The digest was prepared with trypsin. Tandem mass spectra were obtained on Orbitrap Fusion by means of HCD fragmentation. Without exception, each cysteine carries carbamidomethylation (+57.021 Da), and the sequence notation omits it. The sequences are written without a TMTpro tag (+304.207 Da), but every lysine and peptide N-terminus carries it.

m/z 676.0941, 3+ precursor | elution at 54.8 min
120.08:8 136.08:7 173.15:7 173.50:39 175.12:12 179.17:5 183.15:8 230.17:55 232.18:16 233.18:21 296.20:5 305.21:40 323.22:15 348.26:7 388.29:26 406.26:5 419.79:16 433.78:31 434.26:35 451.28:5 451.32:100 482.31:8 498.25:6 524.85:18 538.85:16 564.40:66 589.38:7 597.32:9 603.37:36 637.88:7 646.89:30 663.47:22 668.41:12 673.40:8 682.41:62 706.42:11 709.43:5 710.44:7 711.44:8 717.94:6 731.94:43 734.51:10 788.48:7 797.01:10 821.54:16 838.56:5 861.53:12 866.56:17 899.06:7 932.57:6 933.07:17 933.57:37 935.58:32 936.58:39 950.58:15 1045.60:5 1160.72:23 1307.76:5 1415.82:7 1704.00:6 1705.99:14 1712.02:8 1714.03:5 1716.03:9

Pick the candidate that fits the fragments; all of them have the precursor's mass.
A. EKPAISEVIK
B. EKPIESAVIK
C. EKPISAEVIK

Pick B, EKPIESAVIK.

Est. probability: 0.99
Ion assignments: 305.21 is whole tag; 406.26 is a1; 433.78 is b2 2+; 434.26 is b1; 451.32 is y1; 482.31 is b3 2+; 498.25 is internal PIESA; 538.85 is b4 2+; 564.40 is y2; 597.32 is internal PIESAV; 603.37 is b5 2+; 637.88 is b6-H2O 2+; 646.89 is b6 2+; 663.47 is y3; 673.40 is b7-H2O 2+; 682.41 is b7 2+; 731.94 is b8 2+; 734.51 is y4; 788.48 is b9 2+; 797.01 is y9 2+; 821.54 is y5; 838.56 is a2; 866.56 is b2; 932.57 is y6-H2O; 950.58 is y6; 1160.72 is y8